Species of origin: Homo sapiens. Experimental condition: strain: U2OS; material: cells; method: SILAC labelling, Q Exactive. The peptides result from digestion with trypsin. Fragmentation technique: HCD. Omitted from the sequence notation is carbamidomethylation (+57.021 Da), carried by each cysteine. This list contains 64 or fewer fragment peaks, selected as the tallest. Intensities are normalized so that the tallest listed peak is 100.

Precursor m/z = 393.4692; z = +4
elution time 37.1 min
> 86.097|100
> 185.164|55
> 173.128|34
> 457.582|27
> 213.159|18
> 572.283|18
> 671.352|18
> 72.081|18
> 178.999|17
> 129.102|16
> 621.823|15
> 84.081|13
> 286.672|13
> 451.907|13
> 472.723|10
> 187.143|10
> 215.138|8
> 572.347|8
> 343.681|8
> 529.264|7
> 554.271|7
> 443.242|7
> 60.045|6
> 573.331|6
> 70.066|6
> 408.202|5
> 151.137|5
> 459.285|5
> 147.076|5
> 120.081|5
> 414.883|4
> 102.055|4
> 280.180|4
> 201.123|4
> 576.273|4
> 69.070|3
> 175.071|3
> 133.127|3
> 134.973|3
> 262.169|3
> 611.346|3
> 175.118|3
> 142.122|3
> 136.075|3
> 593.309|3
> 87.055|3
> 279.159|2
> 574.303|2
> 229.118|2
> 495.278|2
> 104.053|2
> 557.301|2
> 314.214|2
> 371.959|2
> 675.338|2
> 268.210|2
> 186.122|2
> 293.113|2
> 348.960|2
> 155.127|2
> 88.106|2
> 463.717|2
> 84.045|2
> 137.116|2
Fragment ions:
imm. L/I: 86.097
a2: 173.128
y11 3+: 457.582
y10 2+: 621.823
imm. K-NH3: 84.081
y7 2+: 472.723
y5 2+: 343.681
y8 2+: 529.264
a1: 60.045
imm. P: 70.066
y6 2+: 408.202
y10 3+: 414.883
imm. E: 102.055
b2: 201.123
y1: 175.118
y9 2+: 593.309
y4 2+: 279.159
y12 3+: 495.278
b6 2+: 314.214
KG internal: 186.122
y7-H2O 2+: 463.717
imm. E-H2O: 84.045
Hits:
- SIKGKLEEQ(deam)RPER [0.99]
Molecular formula: C66H115N21O23; Calculated monoisotopic mass: 1569.8475 Da; Bonds covered: 10 of 12; From protein: Translationally-controlled tumor protein (TPT1, P13693); Taxon: Homo sapiens; Neutral mass: 1569.848 Da; Order taken from the database: R10-E12